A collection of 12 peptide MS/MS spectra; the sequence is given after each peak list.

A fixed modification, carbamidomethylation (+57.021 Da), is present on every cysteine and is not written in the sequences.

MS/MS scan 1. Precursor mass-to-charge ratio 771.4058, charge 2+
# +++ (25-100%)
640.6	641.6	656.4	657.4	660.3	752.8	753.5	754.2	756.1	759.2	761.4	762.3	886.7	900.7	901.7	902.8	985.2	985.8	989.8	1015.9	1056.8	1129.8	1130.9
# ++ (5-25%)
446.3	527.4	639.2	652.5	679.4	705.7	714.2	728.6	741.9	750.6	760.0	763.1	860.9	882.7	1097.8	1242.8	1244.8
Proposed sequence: DPSLNELLDVVAEK
Conf.: confident, 99%
Assignments: y4 446.3 | y6 660.3 | y8 886.7 | y9 1015.9 | y10 1129.8 | y11 1242.8 | y13 2+ 714.2 | b5 527.4 | b6 656.4 | b8 882.7 | precursor-H2O 2+ 762.3 | y10 13C 1130.9

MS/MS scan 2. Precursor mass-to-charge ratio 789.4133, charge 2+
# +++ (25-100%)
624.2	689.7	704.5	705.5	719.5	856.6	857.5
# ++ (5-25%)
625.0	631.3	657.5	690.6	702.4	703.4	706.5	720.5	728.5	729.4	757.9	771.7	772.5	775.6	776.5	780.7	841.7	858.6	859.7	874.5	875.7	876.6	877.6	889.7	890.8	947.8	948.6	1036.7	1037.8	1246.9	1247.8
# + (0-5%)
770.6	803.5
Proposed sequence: ISMPIM[Oxidation]VAPTAFQR
Conf.: fairly confident, 90%
Assignments: y6 719.5 | y8 889.7 | y9 1036.7 | y11 1246.9 | y11 2+ 624.2 | y12 2+ 689.7 | b8 859.7 | b7-H2O 770.6 | b8-H2O 841.7 | precursor-H2O 2+ 780.7 | y8 13C 890.8 | y9 13C 1037.8

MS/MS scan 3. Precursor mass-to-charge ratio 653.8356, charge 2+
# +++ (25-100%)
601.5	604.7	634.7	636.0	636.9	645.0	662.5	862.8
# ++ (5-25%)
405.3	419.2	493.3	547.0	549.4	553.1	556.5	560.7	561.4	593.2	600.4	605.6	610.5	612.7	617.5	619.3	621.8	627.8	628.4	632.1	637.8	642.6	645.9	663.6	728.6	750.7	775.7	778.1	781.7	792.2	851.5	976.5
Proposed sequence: ATGTNSITGVETR
Conf.: confident, 98%
Assignments: y3 405.3 | y5 561.4 | y6 662.5 | y7 775.7 | y8 862.8 | y9 976.5 | b7-NH3 628.4 | b8-H2O 728.6 | precursor-H2O 2+ 645.0

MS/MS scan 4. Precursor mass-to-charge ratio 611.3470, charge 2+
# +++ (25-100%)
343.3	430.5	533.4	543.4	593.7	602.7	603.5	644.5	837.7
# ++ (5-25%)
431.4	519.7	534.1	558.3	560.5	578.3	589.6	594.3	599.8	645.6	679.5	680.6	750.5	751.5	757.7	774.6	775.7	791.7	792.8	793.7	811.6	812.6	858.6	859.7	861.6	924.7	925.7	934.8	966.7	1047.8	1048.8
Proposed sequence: LSYTLTISAPR
Conf.: confident, 99%
Assignments: y3 343.3 | y4 430.5 | y5 543.4 | y6 644.5 | y7 757.7 | y8 858.6 | b6 679.5 | b10 1047.8 | b5-H2O 560.5 | b7-H2O 774.6 | b8-H2O 861.6 | precursor-H2O 2+ 602.7 | y4 13C 431.4 | y6 13C 645.6 | b6 13C 680.6

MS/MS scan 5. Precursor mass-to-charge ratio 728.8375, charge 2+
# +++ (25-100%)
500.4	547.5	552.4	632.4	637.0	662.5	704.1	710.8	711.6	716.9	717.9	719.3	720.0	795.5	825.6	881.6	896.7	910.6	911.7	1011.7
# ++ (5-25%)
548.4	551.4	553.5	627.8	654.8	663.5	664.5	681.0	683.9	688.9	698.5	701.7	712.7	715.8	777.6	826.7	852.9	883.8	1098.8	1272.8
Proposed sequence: AISSSDAYDPQFR
Conf.: confident, 99%
Assignments: y4 547.5 | y5 662.5 | y6 825.6 | y7 896.7 | y8 1011.7 | y9 1098.8 | y11 1272.8 | y11 2+ 637.0 | b7 632.4 | b8 795.5 | b9 910.6 | b8-H2O 777.6 | y4 13C 548.4 | y5 13C 663.5 | y6 13C 826.7 | b9 13C 911.7

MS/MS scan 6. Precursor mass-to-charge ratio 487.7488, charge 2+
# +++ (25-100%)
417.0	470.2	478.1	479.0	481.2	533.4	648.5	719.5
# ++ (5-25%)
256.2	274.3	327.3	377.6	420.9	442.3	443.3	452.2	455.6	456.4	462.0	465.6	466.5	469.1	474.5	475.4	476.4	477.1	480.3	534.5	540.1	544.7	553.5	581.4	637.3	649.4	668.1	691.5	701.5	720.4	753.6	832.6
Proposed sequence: AAIADGSDVR
Conf.: confident, 99%
Assignments: y2 274.3 | y4 476.4 | y5 533.4 | y6 648.5 | y7 719.5 | y8 832.6 | y8 2+ 417.0 | b4 327.3 | b5 442.3 | b8 701.5 | precursor-H2O 2+ 479.0 | y5 13C 534.5 | y6 13C 649.4 | y7 13C 720.4

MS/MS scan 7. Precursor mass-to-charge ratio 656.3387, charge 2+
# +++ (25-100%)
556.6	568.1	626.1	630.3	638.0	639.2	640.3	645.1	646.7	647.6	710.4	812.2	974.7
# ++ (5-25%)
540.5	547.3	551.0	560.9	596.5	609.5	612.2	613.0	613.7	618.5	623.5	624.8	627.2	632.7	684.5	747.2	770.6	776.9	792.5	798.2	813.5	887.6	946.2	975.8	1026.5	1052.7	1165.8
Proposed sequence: SLHSDWSPAAIK
Conf.: confident, 99%
Assignments: y8 887.6 | y9 974.7 | y10 2+ 556.6 | y11 2+ 613.0 | b5 540.5 | b7 813.5 | b10 1052.7 | b11 1165.8 | precursor-H2O 2+ 647.6 | y9 13C 975.8

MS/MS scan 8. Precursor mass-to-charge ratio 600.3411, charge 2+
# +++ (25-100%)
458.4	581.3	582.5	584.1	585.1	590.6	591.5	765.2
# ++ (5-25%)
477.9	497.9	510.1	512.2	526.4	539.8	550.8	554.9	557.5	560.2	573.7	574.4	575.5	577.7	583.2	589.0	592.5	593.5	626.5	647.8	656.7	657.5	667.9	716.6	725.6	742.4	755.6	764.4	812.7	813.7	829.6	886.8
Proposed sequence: SNSVGVVVSPVR
Conf.: confident, 99%
Assignments: y4 458.4 | y5 557.5 | y6 656.7 | y7 755.6 | y8 812.7 | b9 829.6 | b6-H2O 526.4 | b7-NH3 626.5 | b8-NH3 725.6 | precursor-H2O 2+ 591.5

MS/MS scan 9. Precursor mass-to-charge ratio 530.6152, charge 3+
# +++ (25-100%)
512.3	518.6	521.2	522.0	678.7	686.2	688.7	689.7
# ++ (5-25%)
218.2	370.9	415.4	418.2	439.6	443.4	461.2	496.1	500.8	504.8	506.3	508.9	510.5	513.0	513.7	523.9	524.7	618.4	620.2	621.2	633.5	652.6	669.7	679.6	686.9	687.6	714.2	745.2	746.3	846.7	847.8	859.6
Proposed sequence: YADGTYPAVGLVHVK
Conf.: fairly confident, 90%
Assignments: y6 652.6 | y12 2+ 621.2 | y13 2+ 678.7 | y14 2+ 714.2

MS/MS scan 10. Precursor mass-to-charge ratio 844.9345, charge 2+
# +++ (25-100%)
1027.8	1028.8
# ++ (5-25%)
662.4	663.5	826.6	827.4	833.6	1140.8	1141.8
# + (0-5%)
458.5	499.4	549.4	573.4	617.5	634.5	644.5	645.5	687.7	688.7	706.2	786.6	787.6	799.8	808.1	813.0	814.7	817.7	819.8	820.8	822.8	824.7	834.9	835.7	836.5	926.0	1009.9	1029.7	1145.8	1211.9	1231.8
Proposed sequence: YDAQALPSGGTVASPVR
Conf.: fairly confident, 90%
Assignments: y4 458.5 | y8 786.6 | y11 1027.8 | y12 1140.8 | y13 1211.9 | y15 2+ 706.2 | b5 549.4 | b6 662.4 | b13 1231.8 | y9-NH3 826.6 | b6-H2O 644.5 | b6-NH3 645.5 | a6 634.5 | b6 13C 663.5 | y11 13C 1028.8 | y12 13C 1141.8

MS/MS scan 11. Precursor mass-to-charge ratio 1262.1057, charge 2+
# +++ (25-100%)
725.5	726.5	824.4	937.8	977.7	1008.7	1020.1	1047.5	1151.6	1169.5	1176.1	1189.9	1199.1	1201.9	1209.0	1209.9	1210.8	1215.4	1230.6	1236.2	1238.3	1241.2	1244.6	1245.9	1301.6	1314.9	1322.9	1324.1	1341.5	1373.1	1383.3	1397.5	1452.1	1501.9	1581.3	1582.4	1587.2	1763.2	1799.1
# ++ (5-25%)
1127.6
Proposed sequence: EAEDVASQIEELGGSALVYGGDVSK
Conf.: fairly confident, 90%
Assignments: y7 725.5 | y8 824.4 | y9 937.8 | y10 1008.7 | y13 1209.9 | y14 1322.9 | y15 1452.1 | y16 1581.3 | b11 1201.9 | b12 1314.9 | b18 1799.1 | y7 13C 726.5 | y13 13C 1210.8

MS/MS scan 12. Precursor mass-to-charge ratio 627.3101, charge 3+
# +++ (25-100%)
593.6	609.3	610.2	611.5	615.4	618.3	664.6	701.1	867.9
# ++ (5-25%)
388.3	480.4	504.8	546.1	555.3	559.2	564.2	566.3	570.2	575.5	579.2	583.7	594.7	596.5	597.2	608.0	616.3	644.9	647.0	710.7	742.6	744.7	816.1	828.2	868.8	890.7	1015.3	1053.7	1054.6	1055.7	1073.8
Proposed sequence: FGVENEVDYYALSFVK
Conf.: fairly confident, 90%
Assignments: y4 480.4 | y5 593.6 | y6 664.6 | b8 890.7 | b9 1053.7 | b12 2+ 701.1 | b13 2+ 744.7 | b15 2+ 867.9 | y5-H2O 575.5 | y5 13C 594.7

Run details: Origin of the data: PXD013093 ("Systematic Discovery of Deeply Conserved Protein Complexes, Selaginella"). Organism(s): Selaginella moellendorffii. The protease here was trypsin. The measurements were made on Orbitrap Fusion Lumos. Fragments were measured at unit resolution, so match them within 0.5 m/z.